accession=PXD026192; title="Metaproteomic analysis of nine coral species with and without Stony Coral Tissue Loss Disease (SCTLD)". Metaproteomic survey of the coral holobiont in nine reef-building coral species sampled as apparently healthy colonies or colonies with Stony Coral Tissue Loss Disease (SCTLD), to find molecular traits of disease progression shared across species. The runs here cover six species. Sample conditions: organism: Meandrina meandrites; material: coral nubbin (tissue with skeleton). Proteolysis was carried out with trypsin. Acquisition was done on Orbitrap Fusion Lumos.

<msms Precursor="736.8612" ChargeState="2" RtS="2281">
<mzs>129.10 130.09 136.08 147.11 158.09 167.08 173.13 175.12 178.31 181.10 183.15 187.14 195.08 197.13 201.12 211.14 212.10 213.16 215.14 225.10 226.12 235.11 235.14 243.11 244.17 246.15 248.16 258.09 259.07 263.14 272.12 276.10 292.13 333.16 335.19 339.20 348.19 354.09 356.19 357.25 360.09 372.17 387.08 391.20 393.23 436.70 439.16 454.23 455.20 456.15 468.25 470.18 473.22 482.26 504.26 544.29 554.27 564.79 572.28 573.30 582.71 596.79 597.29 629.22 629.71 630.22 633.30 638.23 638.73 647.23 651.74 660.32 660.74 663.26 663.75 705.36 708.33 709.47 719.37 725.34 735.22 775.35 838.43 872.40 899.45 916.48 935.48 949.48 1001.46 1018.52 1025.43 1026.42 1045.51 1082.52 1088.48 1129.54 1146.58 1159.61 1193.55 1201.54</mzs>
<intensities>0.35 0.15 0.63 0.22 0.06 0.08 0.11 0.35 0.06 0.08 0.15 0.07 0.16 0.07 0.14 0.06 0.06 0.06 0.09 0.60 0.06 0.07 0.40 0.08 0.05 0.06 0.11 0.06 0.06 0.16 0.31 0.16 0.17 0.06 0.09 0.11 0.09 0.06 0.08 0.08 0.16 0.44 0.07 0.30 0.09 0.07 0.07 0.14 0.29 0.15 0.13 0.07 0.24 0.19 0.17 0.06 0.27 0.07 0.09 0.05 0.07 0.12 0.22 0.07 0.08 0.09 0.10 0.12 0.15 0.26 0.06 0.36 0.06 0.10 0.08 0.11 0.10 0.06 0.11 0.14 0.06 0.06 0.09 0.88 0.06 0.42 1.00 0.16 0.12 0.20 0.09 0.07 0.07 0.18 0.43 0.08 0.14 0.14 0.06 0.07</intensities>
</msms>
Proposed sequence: VYQM(+15.99)PLQDFSTK (99%)
Mods: oxidation on M4 | Elemental formula: C66H101N15O21S | Calculated mass: 1471.7017 Da | Share of listed intensity explained: 34% | Backbone bonds with an ion: 10 of 11 | Measured neutral mass: 1471.708 Da
Ion assignments: 147.11 is y1 +K; 248.16 is y2 +T; 335.19 is y3 +S; 482.26 is y4 +F; 597.29 is y5 +D; 725.34 is y6 +Q; 838.43 is y7 +L; 935.48 is y8 +P; 468.25 is y8++; 1082.52 is y9 +M(+15.99); 263.14 is b2 +VY; 391.20 is b3 +Q; 129.10 is y1-H2O; 130.09 is y1-NH3; 708.33 is y6-NH3; 1018.52 is y9-CH4SO; 1146.58 is y10-CH4SO; 1193.55 is y10-NH3; 596.79 is y10-H2O++; 235.14 is a2; 339.20 is PLQ internal; 439.16 is YQM(+15.99) internal; 454.23 is PLQD internal; 136.08 is imm Y